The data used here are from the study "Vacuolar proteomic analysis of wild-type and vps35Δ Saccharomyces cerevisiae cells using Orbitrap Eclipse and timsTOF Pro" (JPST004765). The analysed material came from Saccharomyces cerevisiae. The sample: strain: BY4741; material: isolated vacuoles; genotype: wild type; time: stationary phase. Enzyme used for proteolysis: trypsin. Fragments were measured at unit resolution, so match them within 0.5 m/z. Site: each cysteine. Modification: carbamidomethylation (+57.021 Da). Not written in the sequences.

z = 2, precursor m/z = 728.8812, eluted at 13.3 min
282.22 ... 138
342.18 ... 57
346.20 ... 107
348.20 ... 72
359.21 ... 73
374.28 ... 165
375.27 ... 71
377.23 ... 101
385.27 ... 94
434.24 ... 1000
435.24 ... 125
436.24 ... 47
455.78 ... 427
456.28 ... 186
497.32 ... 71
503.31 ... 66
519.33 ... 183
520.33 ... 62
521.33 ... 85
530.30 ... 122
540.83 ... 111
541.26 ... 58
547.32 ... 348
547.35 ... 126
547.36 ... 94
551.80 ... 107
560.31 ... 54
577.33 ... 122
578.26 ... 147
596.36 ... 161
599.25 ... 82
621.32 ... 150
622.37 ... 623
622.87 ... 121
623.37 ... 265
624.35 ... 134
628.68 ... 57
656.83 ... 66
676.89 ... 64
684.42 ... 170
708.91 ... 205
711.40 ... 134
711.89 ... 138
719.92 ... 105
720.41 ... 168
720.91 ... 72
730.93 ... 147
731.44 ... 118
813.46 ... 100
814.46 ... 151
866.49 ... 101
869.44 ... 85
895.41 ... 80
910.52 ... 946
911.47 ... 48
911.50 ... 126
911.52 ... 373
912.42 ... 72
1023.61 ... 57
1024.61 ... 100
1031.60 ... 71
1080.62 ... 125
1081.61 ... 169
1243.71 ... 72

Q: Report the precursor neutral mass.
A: 1455.748 Da = 2 × (m/z − 1.00728).

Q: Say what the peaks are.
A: 375.27: y3 +SLR, 684.42: y6 +HAT, 813.46: y7 +E, 910.52: y8 +P, 1023.61: y9 +I, 1080.62: y10 +G, 540.83: y10^2, 1243.71: y11 +Y, 622.37: y11^2, 377.23: b3 +NVY, 434.24: b4 +G, 503.31: y9-H2O^2, 359.21: b3-H2O, 519.33: a5, 455.78: y8^2 or b8^2, 530.30: b5-NH3 or y5-NH3, 547.32: y5 or b5, 719.92: precursor-H2O^2, 435.24: b4 iso1, 911.47: y8 iso1

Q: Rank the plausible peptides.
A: NVYGIPEHATSLR - very high, 99%

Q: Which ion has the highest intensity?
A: Identity of m/z 434.24: b4 - the first 4 residues (NVYG), charge 1+.